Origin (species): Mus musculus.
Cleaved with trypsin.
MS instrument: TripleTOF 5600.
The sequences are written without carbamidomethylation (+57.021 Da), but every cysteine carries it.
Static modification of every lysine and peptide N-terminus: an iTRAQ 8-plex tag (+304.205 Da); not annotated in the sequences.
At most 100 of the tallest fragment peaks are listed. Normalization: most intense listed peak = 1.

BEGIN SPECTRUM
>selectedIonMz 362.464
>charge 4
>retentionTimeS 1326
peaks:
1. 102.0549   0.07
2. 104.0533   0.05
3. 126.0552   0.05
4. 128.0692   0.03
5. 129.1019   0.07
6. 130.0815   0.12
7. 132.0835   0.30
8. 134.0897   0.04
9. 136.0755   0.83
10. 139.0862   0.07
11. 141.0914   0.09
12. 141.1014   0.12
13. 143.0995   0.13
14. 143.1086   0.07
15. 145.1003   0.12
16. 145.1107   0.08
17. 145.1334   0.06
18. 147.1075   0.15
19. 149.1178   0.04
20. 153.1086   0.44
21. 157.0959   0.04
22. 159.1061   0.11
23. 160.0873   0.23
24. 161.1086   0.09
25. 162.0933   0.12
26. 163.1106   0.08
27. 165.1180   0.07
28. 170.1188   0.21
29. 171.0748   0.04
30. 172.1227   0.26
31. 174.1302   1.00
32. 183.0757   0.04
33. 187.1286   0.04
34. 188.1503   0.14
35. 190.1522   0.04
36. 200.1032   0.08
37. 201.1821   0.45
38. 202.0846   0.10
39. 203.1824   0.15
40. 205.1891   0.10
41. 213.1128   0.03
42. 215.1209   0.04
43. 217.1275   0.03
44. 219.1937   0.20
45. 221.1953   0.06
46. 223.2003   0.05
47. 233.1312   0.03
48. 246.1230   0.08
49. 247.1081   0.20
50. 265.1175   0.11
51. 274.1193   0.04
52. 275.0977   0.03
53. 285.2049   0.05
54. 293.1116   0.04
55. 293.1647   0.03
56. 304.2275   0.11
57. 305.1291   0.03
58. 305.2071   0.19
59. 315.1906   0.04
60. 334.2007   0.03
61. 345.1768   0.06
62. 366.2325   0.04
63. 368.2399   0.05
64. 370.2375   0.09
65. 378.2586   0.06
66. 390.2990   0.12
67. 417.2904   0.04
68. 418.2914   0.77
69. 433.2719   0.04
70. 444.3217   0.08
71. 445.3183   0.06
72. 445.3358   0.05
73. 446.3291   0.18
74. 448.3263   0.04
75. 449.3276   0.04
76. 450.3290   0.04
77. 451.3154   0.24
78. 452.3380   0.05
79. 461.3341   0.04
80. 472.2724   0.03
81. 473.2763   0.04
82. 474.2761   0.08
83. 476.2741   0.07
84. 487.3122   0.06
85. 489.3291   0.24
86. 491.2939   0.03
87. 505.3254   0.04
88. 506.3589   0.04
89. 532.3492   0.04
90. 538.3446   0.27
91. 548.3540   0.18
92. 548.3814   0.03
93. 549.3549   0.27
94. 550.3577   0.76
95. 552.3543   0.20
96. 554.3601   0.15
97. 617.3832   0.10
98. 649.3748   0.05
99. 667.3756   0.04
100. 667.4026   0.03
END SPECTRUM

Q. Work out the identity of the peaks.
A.
451.3154,y1 +K
538.3446,y2 +S
667.3756,y3 +E
334.2007,y3^2
418.2914,b1 +L
489.3291,b2 +A
617.3832,b3 +Q
649.3748,y3-H2O
390.2990,a1
461.3341,a2
102.0549,E immonium
136.0755,Y immonium
305.2071,intact tag

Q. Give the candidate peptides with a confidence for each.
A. LAQYESK (0.98)